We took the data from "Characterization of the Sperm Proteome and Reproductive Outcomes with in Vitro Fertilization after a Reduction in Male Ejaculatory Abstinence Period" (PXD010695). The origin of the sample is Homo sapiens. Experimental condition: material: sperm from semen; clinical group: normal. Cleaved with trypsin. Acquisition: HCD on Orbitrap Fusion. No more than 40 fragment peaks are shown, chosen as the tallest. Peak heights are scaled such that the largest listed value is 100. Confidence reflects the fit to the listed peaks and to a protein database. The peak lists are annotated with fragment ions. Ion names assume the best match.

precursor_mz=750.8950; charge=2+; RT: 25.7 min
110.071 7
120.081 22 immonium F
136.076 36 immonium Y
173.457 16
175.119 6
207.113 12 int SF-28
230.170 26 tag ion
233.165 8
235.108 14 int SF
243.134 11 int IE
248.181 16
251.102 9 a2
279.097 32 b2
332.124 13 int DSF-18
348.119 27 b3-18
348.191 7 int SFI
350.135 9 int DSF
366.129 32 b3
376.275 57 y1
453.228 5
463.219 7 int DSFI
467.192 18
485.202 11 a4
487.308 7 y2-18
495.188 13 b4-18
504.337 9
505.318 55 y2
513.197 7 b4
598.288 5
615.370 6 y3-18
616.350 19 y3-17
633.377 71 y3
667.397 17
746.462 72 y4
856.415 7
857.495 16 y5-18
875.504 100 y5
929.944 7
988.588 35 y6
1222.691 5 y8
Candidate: YDSFIELQEK(+229.16) - high
Monoisotopic mass: 1499.7711 Da
Precursor mass error: +2.9 ppm
Share of listed intensity explained: 86%
Backbone bonds with an ion: 8 of 9
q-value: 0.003
Organism: Homo sapiens
Neutral mass: 1499.775 Da
Order taken from the database: Y1-D2